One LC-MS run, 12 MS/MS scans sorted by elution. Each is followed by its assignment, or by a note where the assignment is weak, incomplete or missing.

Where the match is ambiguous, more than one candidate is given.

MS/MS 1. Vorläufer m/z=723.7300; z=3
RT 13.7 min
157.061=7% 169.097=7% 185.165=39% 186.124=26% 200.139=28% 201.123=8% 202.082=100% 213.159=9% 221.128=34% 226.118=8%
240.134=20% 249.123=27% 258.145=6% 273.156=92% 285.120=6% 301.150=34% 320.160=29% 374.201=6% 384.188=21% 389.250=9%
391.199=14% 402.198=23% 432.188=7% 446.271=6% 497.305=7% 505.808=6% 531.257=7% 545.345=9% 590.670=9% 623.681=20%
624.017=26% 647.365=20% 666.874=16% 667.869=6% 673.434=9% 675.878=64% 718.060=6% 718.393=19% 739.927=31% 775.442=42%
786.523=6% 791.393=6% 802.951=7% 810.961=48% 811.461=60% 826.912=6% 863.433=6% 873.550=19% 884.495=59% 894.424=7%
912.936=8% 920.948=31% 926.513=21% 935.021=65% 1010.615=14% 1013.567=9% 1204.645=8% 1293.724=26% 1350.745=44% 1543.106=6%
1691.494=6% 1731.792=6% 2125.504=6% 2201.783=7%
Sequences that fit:
#1 SGGVTFAAKPQDHSLKVNK[Carbamidomethyl]K, 35%
#2 SGGVTFAAKPQDHSLKVNKK[Carbamidomethyl], 30%
#3 something unlisted, 35%
Positional isomers that this scan does not fully resolve.
Peak assignments (top candidate):
  446.271 y3+
  545.345 y4+
  673.434 y5+
  786.523 y6+
  873.550 y7+
  1010.615 y8+
  505.808 y8++
  1350.745 y11+
  675.878 y11++
  739.927 y12++
  775.442 y13++
  810.961 y14++
  884.495 y15++
  935.021 y16++
  202.082 b3+
  301.150 b4+
  402.198 b5+
  666.874 y11-H2O++
  926.513 y16-NH3++
  384.188 b5-H2O+
  531.257 b6-H2O+
  273.156 a4+
  374.201 a5+
  718.060 prec-NH3+++
  200.139 int AK
  201.123 int VT
  221.128 int TF-CO
  226.118 int PQ
  240.134 int GVT-H2O
  249.123 int TF
  258.145 int GVT
  320.160 int TFA
  391.199 int TFAA
  811.461 y14++ 13C

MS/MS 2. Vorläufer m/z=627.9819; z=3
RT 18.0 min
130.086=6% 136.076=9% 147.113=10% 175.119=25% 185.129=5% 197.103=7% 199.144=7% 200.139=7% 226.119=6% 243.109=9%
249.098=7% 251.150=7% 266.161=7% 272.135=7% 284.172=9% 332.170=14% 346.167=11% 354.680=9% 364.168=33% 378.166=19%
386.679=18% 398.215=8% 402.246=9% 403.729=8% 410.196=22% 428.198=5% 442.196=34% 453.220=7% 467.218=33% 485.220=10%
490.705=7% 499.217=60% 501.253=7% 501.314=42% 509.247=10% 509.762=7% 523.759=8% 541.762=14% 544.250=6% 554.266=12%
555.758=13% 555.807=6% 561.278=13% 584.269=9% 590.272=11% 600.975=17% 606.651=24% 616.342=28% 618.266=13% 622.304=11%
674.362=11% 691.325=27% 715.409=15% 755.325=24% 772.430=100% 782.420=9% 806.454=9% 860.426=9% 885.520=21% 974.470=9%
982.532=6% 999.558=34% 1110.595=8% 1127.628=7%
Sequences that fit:
#1 [Carbamidomethyl]-GREM[Oxidation]AHQNIGVDVLNR, 35%
#2 GRE[Carbamidomethyl]M[Oxidation]AHQNIGVDVLNR, 20%
#3 GREM[Oxidation]AH[Carbamidomethyl]QNIGVDVLNR, 5%
#4 something unlisted, 40%
Positional isomers that this scan does not fully resolve.
Peak assignments (top candidate):
  175.119 y1+
  402.246 y3+
  501.314 y4+
  616.342 y5+
  715.409 y6+
  772.430 y7+
  885.520 y8+
  999.558 y9+
  618.266 b5+
  755.325 b6+
  378.166 b6++
  442.196 b7++
  499.217 b8++
  555.758 b9++
  584.269 b10++
  272.135 y2-NH3+
  982.532 y9-NH3+
  1110.595 y10-NH3+
  554.266 b5-CH4SO+
  691.325 b6-CH4SO+
  490.705 b8-NH3++
  590.272 a5+
  606.651 prec-CH4SO+++
  622.304 prec-NH3+++
  243.109 int QN

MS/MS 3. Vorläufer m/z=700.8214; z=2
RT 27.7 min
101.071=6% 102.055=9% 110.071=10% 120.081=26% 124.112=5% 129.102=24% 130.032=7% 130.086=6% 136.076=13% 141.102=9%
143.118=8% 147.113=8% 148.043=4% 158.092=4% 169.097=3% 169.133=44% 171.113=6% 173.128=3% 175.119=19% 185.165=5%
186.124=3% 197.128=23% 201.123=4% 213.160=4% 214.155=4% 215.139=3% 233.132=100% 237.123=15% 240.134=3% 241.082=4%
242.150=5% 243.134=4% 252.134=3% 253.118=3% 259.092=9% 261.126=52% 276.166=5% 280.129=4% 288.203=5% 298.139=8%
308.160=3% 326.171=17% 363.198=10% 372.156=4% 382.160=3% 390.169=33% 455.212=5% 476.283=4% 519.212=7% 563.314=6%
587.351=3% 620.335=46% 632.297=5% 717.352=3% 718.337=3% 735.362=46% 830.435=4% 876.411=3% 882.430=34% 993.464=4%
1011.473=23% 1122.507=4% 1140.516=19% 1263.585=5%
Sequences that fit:
#1 M[Oxidation]LEEFN[Deamidated]GSLSTR, 99%
Modifications: oxidation on M1 and deamidation on N6; Molecular formula: C58H93N15O23S; Bonds covered: 10 of 11
Peak assignments:
  175.119 y1+
  276.166 y2+
  363.198 y3+
  476.283 y4+
  563.314 y5+
  620.335 y6+
  735.362 y7+
  882.430 y8+
  1011.473 y9+
  1140.516 y10+
  261.126 b2+
  390.169 b3+
  519.212 b4+
  158.092 y1-NH3+
  717.352 y7-H2O+
  718.337 y7-NH3+
  993.464 y9-H2O+
  1122.507 y10-H2O+
  197.128 b2-CH4SO+
  326.171 b3-CH4SO+
  372.156 b3-H2O+
  455.212 b4-CH4SO+
  233.132 a2+
  173.128 int SL-CO
  201.123 int SL
  215.139 int LE-CO
  241.082 int EE-H2O
  243.134 int LE
  259.092 int EE
  102.055 Imm-E
  120.081 Imm-F

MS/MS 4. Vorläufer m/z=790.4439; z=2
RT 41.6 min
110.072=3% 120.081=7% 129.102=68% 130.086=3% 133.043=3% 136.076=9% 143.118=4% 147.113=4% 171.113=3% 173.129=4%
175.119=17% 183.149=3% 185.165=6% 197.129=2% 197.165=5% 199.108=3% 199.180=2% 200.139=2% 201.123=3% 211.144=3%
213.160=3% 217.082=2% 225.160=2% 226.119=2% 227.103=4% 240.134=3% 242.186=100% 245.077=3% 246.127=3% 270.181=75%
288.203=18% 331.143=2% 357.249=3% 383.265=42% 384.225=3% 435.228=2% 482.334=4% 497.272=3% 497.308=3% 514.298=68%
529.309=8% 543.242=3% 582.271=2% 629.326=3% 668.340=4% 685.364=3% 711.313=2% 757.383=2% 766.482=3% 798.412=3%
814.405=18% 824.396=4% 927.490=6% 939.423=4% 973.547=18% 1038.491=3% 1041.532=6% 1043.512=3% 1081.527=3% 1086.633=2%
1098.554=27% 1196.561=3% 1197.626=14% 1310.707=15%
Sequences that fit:
#1 [Carbamidomethyl]-VILVGNLGQDPEIR, 70%
#2 something unlisted, 30%
Peak assignments:
  175.119 y1+
  288.203 y2+
  514.298 y4+
  629.326 y5+
  757.383 y6+
  814.405 y7+
  927.490 y8+
  1041.532 y9+
  1098.554 y10+
  1197.626 y11+
  1310.707 y12+
  270.181 b2+
  383.265 b3+
  482.334 b4+
  766.482 b7+
  497.272 y4-NH3+
  1081.527 y10-NH3+
  129.102 a1+
  242.186 a2+
  143.118 int LG-CO
  171.113 int LG
  185.165 int LV-CO
  199.108 int PE-CO
  213.160 int LV
  227.103 int PE
  384.225 int LVGN

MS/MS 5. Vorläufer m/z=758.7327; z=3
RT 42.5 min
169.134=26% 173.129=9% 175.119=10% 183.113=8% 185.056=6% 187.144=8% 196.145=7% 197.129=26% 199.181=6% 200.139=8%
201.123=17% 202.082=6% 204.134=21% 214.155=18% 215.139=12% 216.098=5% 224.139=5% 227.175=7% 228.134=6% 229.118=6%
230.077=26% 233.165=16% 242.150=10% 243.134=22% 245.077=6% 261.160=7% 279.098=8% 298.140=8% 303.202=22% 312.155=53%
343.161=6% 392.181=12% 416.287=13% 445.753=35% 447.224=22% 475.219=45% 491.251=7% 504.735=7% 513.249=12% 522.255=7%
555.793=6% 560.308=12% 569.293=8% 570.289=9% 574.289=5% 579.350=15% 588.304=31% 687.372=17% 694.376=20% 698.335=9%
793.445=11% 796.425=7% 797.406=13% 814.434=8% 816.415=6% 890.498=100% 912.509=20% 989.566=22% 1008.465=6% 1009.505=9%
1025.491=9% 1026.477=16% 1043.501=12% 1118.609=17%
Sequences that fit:
#1 QLTKDEVNN[Deamidated]IEVPVDYIVGK, 55%
#2 QLTKDEVN[Deamidated]NIEVPVDYIVGK, 40%
Positional isomers that this scan does not fully resolve.
Peak assignments (top candidate):
  204.134 y2+
  303.202 y3+
  416.287 y4+
  579.350 y5+
  694.376 y6+
  793.445 y7+
  890.498 y8+
  445.753 y8++
  989.566 y9+
  1118.609 y10+
  242.150 b2+
  814.434 b7+
  1043.501 b9+
  522.255 b9++
  224.139 b2-H2O+
  569.293 b5-NH3+
  698.335 b6-NH3+
  796.425 b7-H2O+
  797.406 b7-NH3+
  1025.491 b9-H2O+
  1026.477 b9-NH3+
  513.249 b9-H2O++
  214.155 a2+
  169.134 int VP-CO
  187.144 int LT-CO
  197.129 int VP
  201.123 int EV-CO
  202.082 int NN[Deamidated]-CO
  215.139 int LT
  229.118 int EV
  230.077 int NN[Deamidated]
  243.134 int IE
  245.077 int DE
  279.098 int DY
  312.155 int PVD
  343.161 int EVN
  392.181 int DYI
  475.219 int PVDY
  491.251 int VDYI
  588.304 int PVDYI
  687.372 int PVDYIV

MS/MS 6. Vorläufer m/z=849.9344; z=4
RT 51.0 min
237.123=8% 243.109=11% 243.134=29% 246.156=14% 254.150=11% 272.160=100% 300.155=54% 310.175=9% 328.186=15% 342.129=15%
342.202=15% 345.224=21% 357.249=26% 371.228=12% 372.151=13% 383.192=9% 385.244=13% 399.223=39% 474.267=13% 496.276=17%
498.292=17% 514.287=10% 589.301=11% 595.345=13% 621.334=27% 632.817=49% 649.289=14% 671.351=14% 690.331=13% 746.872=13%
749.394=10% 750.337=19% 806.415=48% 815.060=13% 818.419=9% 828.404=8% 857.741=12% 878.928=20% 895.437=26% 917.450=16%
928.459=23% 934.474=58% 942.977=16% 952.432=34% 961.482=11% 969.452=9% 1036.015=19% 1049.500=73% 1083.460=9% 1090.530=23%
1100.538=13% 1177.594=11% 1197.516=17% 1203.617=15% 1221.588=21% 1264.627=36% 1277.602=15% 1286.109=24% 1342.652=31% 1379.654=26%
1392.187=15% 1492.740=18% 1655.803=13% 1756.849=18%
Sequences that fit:
#1 TLGLEVVLENQEWKTYLDSKDQGQFEVAR with an M+1 precursor, 99%
Modifications: none; Molecular formula: C151H235N39O50; Bonds covered: 24 of 28
Peak assignments:
  246.156 y2+
  345.224 y3+
  474.267 y4+
  621.334 y5+
  749.394 y6+
  806.415 y7+
  934.474 y8+
  1049.500 y9+
  1177.594 y10+
  589.301 y10++
  1264.627 y11+
  632.817 y11++
  1379.654 y12+
  690.331 y12++
  1492.740 y13+
  746.872 y13++
  1655.803 y14+
  828.404 y14++
  1756.849 y15+
  878.928 y15++
  942.977 y16++
  1036.015 y17++
  1100.538 y18++
  1221.588 y20++
  1286.109 y21++
  857.741 y21+++
  1342.652 y22++
  895.437 y22+++
  1392.187 y23++
  928.459 y23+++
  961.482 y24+++
  272.160 b3+
  385.244 b4+
  514.287 b5+
  917.450 y8-NH3+
  1277.602 y21-NH3++
  254.150 b3-H2O+
  496.276 b5-H2O+
  595.345 b6-H2O+
  357.249 a4+
  243.109 int NQ
  243.134 int LE
  300.155 int GLE
  310.175 int EVV-H2O
  328.186 int EVV
  342.202 int LEV
  372.151 int ENQ
  399.223 int GLEV

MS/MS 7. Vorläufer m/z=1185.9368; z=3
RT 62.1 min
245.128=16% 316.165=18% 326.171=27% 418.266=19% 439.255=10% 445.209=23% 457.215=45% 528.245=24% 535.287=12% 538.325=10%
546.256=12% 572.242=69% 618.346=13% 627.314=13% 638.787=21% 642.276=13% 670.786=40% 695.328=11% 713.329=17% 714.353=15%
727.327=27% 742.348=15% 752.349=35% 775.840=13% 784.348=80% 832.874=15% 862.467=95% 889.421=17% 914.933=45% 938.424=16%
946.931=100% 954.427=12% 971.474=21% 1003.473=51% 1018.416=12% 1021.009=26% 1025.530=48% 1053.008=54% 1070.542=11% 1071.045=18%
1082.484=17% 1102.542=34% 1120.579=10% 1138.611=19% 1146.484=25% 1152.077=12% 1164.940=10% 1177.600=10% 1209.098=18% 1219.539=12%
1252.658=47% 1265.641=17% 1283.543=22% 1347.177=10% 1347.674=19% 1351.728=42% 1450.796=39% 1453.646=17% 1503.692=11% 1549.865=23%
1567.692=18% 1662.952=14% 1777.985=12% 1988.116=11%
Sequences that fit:
#1 RGQDDGIM[Oxidation]EQHGINPIDIVVVNLYPFAETVAK with an M+1 precursor, 99%
Modifications: oxidation on M8; Molecular formula: C157H248N42O50S; Bonds covered: 20 of 31
Peak assignments:
  418.266 y4+
  618.346 y6+
  862.467 y8+
  1025.530 y9+
  1138.611 y10+
  1252.658 y11+
  1351.728 y12+
  1450.796 y13+
  1549.865 y14+
  1662.952 y15+
  1777.985 y16+
  1988.116 y18+
  457.215 b4+
  572.242 b5+
  742.348 b7+
  1146.484 b10+
  1283.543 b11+
  642.276 b11++
  670.786 b12++
  1453.646 b13+
  727.327 b13++
  1567.692 b14+
  784.348 b14++
  832.874 b15++
  889.421 b16++
  946.931 b17++
  1003.473 b18++
  1053.008 b19++
  1102.542 b20++
  1152.077 b21++
  1209.098 b22++
  1265.641 b23++
  1347.177 b24++
  954.427 b9-CH4SO+
  1082.484 b10-CH4SO+
  1219.539 b11-CH4SO+
  1503.692 b14-CH4SO+
  775.840 b14-NH3++
  938.424 b17-NH3++
  714.353 a7+
  245.128 int PF
  316.165 int PFA
  326.171 int PID
  439.255 int PIDI
  445.209 int PFAE
  538.325 int PIDIV
  546.256 int PFAET
  1347.674 b24++ 13C

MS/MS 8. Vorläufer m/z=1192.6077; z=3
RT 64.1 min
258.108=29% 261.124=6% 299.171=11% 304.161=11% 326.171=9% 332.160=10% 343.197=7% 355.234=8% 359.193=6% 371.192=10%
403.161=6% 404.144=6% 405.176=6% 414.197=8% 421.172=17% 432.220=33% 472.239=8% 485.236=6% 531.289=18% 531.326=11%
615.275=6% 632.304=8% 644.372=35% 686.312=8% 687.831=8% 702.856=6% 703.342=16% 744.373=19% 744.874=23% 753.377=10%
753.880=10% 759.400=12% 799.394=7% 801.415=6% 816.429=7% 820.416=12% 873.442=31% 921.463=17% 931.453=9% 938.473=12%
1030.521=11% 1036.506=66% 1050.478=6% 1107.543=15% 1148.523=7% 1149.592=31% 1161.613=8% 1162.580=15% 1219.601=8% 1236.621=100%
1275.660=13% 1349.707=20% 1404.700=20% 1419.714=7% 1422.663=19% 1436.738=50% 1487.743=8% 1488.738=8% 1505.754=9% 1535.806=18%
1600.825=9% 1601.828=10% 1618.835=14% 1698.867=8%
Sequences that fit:
#1 ILQGAWNHNQLETIQEYVSISLYNDLVQER with an M+2 precursor, 99%
Modifications: none; Molecular formula: C159H245N43O51; Bonds covered: 19 of 29
Peak assignments:
  304.161 y2+
  432.220 y3+
  531.289 y4+
  644.372 y5+
  759.400 y6+
  873.442 y7+
  1036.506 y8+
  1149.592 y9+
  1236.621 y10+
  1349.707 y11+
  1436.738 y12+
  1535.806 y13+
  1698.867 y14+
  355.234 b3+
  1162.580 b10+
  1275.660 b11+
  1404.700 b12+
  702.856 b12++
  1505.754 b13+
  753.377 b13++
  1618.835 b14+
  938.473 b16++
  1219.601 y10-NH3+
  1419.714 y12-NH3+
  1487.743 b13-H2O+
  744.373 b13-H2O++
  1600.825 b14-H2O+
  258.108 int QE
  299.171 int LQG
  343.197 int TIQ
  371.192 int QLE
  403.161 int QEY-H2O
  421.172 int QEY
  472.239 int QLET
  485.236 int NQLE
  744.874 b13-H2O++ 13C
  753.880 b13++ 13C
  1488.738 b13-H2O+ 13C
  1601.828 b14-H2O+ 13C

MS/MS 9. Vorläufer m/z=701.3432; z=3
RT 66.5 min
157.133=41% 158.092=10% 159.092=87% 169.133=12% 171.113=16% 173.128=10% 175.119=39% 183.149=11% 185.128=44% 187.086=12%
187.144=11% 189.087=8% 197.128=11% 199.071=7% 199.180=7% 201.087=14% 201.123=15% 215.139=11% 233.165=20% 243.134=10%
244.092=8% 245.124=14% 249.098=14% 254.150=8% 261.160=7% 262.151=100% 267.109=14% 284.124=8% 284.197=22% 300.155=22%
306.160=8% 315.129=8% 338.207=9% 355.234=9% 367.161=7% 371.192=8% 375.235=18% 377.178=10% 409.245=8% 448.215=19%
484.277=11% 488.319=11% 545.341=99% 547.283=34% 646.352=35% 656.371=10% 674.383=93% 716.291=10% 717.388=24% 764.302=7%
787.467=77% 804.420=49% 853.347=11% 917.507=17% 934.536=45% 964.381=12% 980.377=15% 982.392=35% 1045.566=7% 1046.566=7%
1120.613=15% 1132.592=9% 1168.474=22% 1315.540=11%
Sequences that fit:
#1 Q[Deamidated]HPGETMAEWFIEGLLSR, 90%
Modifications: deamidation on Q1; Molecular formula: C94H140N24O29S; Bonds covered: 11 of 17
Peak assignments:
  175.119 y1+
  262.151 y2+
  375.235 y3+
  488.319 y4+
  545.341 y5+
  674.383 y6+
  787.467 y7+
  934.536 y8+
  1120.613 y9+
  267.109 b2+
  853.347 b8+
  982.392 b9+
  1168.474 b10+
  1315.540 b11+
  158.092 y1-NH3+
  245.124 y2-NH3+
  656.371 y6-H2O+
  917.507 y8-NH3+
  249.098 b2-H2O+
  764.302 b7-H2O+
  964.381 b9-H2O+
  171.113 int GL
  173.128 int LS-CO
  201.087 int AE
  201.123 int LS
  215.139 int IE-CO
  233.165 int FI-CO
  243.134 int IE
  261.160 int FI
  284.124 int PGE
  284.197 int GLL
  300.155 int IEG
  159.092 Imm-W

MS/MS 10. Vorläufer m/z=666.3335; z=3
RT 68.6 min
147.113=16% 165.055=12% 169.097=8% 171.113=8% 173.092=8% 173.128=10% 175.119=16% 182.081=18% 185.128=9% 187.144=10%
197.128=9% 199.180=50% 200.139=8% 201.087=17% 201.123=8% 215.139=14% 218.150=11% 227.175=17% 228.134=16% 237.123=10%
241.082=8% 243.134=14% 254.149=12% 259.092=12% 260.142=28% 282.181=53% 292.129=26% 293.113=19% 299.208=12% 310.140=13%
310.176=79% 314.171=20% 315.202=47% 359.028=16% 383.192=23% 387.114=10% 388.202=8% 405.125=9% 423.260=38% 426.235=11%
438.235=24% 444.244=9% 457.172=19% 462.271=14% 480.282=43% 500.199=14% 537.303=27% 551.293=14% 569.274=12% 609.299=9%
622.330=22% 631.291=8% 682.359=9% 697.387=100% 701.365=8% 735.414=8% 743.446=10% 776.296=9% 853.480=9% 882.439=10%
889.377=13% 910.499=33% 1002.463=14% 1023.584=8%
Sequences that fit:
#1 IIN[Deamidated]SDSIEEIAEIMKQY, 90%
Modifications: deamidation on N3; Molecular formula: C87H141N19O32S; Bonds covered: 9 of 16
Peak assignments:
  182.081 y1+
  310.140 y2+
  438.235 y3+
  569.274 y4+
  682.359 y5+
  882.439 y7+
  227.175 b2+
  631.291 b6+
  1002.463 b9+
  292.129 y2-H2O+
  293.113 y2-NH3+
  199.180 a2+

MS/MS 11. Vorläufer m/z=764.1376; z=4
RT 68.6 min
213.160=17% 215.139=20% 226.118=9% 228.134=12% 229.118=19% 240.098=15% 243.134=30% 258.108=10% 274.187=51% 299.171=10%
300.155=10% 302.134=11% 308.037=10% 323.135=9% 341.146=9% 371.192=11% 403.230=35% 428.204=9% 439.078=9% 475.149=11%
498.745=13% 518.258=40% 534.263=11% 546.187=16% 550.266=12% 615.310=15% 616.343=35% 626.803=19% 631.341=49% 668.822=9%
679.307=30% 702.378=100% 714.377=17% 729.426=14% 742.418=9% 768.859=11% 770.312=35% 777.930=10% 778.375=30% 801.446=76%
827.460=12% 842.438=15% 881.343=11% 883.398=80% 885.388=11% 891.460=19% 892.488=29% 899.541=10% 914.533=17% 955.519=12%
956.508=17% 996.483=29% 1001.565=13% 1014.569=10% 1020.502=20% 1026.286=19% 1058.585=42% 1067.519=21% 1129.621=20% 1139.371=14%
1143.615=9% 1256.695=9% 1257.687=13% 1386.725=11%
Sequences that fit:
#1 M[Oxidation]QHLDEIIANATAEIEQAGSLVALDEVR with an M+1 precursor, 98%
Modifications: oxidation on M1; Molecular formula: C129H214N36O47S; Bonds covered: 17 of 27
Peak assignments:
  274.187 y2+
  403.230 y3+
  518.258 y4+
  631.341 y5+
  702.378 y6+
  801.446 y7+
  914.533 y8+
  1001.565 y9+
  1058.585 y10+
  1129.621 y11+
  1257.687 y12+
  1386.725 y13+
  770.312 b6+
  883.398 b7+
  996.483 b8+
  498.745 b8++
  1067.519 b9+
  534.263 b9++
  626.803 b11++
  768.859 b14-NH3++
  213.160 int LV
  215.139 int EI-CO
  229.118 int LD
  240.098 int EQ-H2O
  243.134 int EI
  258.108 int EQ
  299.171 int IAN
  300.155 int ALD
  302.134 int TAE
  371.192 int IEQ

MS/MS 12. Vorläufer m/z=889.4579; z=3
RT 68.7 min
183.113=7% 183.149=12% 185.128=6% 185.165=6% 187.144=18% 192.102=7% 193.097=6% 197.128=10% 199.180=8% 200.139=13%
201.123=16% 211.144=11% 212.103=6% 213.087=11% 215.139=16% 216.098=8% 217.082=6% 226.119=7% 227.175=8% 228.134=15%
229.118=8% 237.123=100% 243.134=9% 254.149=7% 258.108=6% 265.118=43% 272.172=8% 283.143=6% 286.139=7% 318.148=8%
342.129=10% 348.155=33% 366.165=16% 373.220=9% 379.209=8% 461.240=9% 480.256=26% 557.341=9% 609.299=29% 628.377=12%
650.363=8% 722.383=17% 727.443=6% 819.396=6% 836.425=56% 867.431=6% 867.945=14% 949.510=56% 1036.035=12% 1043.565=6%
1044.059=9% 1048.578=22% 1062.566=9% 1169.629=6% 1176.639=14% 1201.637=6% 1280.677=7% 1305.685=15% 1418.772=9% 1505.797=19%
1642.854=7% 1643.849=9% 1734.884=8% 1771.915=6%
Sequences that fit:
#1 TYTIM[Oxidation]GLVQHSLEQVINIETGFR with an M+1 precursor, 60%
#2 TYTIM[Oxidation]GLVQ[Deamidated]HSLEQVINIETGFR, 30%
Deamidation and a 13C precursor both add about 1 Da.
Peak assignments (top candidate):
  379.209 y3+
  480.256 y4+
  609.299 y5+
  722.383 y6+
  836.425 y7+
  949.510 y8+
  1048.578 y9+
  1176.639 y10+
  1305.685 y11+
  1418.772 y12+
  1505.797 y13+
  1642.854 y14+
  265.118 b2+
  366.165 b3+
  819.396 y7-NH3+
  348.155 b3-H2O+
  461.240 b4-H2O+
  237.123 a2+
  183.113 int SL-H2O
  187.144 int TI-CO
  197.128 int TI-H2O
  200.139 int VQ-CO
  201.123 int SL
  215.139 int TI
  228.134 int VQ
  243.134 int LE
  258.108 int EQ
  318.148 int IM[Oxidation]G
  1643.849 y14+ 13C

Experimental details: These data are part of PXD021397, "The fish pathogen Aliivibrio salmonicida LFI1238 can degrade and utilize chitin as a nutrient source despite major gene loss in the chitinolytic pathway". Taxonomy: Aliivibrio salmonicida LFI1238. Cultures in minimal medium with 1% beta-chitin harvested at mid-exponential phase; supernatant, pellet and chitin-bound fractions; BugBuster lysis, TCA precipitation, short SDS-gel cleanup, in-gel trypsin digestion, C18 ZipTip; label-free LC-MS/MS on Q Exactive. Recorded for this sample: strain: LFI1238; medium: minimal medium with 1% beta-chitin as sole carbon source; time: mid-exponential phase. enzyme=trypsin. Setup: Q Exactive, HCD.